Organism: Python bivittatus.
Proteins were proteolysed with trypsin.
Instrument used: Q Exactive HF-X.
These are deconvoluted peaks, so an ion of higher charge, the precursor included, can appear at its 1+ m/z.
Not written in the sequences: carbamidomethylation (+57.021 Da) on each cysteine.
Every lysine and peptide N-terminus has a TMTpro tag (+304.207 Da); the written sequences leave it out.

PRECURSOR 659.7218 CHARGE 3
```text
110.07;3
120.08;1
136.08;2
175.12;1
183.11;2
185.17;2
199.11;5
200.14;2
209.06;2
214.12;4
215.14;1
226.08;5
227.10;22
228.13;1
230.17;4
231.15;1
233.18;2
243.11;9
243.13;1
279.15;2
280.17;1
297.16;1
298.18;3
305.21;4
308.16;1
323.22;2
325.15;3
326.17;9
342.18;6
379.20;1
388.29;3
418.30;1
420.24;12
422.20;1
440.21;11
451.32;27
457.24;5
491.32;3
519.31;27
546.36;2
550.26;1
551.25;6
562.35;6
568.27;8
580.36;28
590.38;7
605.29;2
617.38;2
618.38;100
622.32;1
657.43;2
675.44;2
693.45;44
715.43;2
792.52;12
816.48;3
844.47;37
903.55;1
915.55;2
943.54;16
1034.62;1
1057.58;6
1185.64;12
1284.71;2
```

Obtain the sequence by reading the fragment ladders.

A precursor at m/z 659.7218 with charge 3+ means a neutral mass of 1976.144 Da.

y-ion series, C-terminus onward, starting at 19.018 (water plus a proton):
y1 451.32: +432.30 = K(+304.21)
y2 580.36: +129.04 = E
y3 693.45: +113.09 = L/I
y4 792.52: +99.07 = V
y6 1034.62: +242.10 = perhaps N + Q (order unknown)
Subtract the last y ion from the whole peptide (MH+): 942.53 = an unresolved gap

Start at 1.007 (a proton) and follow the b series from the N-terminus:
b1 420.24: +419.23 = D with the terminal +304.21
b2 519.31: +99.07 = V
b3 618.38: +99.07 = V
b4 715.43: +97.05 = P
b5 844.47: +129.04 = E
b6 943.54: +99.07 = V
b7 1057.58: +114.04 = N
b8 1185.64: +128.06 = Q
b9 1284.71: +99.07 = V
Last b ion to whole peptide (MH+, less water): 674.43 = an unresolved gap

Answer: the peptide is DVVPEVNQVLEK, with calculated mass 1976.144 Da. The ladders do not distinguish L from I.

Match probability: 0.99
Peak annotations:
- 199.11: PE-CO internal
- 200.14: QV-CO internal
- 214.12: VN internal
- 215.14: LE-CO internal
- 227.10: PE internal
- 228.13: QV internal
- 243.11: NQ internal
- 243.13: LE internal
- 305.21: cleaved tag
- 308.16: VPE-H2O internal
- 326.17: VPE internal
- 342.18: VNQ internal
- 420.24: b1
- 440.21: PEVN internal
- 451.32: y1
- 491.32: a2
- 519.31: b2
- 562.35: y2-H2O
- 568.27: PEVNQ internal
- 580.36: y2
- 590.38: a3
- 618.38: b3
- 675.44: y3-H2O
- 693.45: y3
- 715.43: b4
- 792.52: y4
- 816.48: a5
- 844.47: b5
- 903.55: y5-NH3
- 915.55: a6
- 943.54: b6
- 1034.62: y6
- 1057.58: b7
- 1185.64: b8
- 1284.71: b9